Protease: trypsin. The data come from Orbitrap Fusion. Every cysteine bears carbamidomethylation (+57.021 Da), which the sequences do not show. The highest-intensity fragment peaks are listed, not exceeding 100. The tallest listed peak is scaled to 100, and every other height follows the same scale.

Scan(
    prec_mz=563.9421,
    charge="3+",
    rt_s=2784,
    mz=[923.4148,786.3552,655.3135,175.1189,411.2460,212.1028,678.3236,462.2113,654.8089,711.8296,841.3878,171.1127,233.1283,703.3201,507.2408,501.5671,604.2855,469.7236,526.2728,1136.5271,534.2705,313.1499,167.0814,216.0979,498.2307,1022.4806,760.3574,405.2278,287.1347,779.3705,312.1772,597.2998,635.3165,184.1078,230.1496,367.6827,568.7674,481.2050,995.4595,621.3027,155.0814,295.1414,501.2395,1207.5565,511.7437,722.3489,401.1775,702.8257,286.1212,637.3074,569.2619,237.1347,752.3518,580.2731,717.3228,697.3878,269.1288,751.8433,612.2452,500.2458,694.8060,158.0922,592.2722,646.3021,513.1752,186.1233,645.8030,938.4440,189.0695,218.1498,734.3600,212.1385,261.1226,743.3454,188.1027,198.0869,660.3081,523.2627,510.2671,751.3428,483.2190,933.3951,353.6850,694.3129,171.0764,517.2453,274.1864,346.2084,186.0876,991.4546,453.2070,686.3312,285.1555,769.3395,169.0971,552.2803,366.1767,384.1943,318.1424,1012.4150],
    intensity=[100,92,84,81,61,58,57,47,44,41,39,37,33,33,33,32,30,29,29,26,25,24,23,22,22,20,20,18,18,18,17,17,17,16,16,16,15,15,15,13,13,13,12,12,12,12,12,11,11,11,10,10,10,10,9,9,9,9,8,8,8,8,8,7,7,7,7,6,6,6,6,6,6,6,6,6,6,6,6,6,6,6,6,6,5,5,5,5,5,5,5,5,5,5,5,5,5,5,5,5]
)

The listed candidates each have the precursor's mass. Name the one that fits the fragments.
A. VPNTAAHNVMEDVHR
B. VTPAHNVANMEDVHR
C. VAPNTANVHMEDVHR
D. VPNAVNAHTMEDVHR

(C)
b and y ions matched: 11 for A, 6 for B, 18 for C and 7 for D.

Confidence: high
Annotated peaks: y1-NH3 at 158.0922, int. AP at 169.0971, b2 at 171.1127, y1 at 175.1189, int. PN-CO at 184.1078, int. AN at 186.0876, int. NT-CO at 188.1027, int. NT-H2O at 198.0869, int. PN at 212.1028, int. NT at 216.0979, int. VH at 237.1347, int. ANV at 285.1555, int. NTA at 287.1347, int. PNT-H2O at 295.1414, y2 at 312.1772, int. PNT at 313.1499, int. NTAN at 401.1775, y3 at 411.2460, y7-H2O²⁺ at 453.2070, y7²⁺ at 462.2113, int. EDVH at 481.2050, int. PNTAN at 498.2307, y13³⁺ at 507.2408, y8²⁺ at 511.7437, int. HMED at 513.1752, y4 at 526.2728, y9²⁺ at 568.7674, int. PNTANV at 597.2998, y10²⁺ at 604.2855, y5-H2O at 637.3074, y11-H2O²⁺ at 645.8030, y11-NH3²⁺ at 646.3021, y11²⁺ at 654.8089, y5 at 655.3135, y12-H2O²⁺ at 702.8257, y12-NH3²⁺ at 703.3201, y12²⁺ at 711.8296, y13-NH3²⁺ at 751.8433, y13-NH3²⁺ iso1 at 752.3518, y13²⁺ at 760.3574, y6 at 786.3552, y7 at 923.4148, y8 at 1022.4806, y9 at 1136.5271, y10 at 1207.5565
Probably co-isolated: TKPTKVDGVCDNCGSTEMVR [z=4] - b2 at 230.1496, y2 at 274.1864, y3 at 405.2278, y4 at 534.2705, y5 at 635.3165, y6 at 722.3489, y7 at 779.3705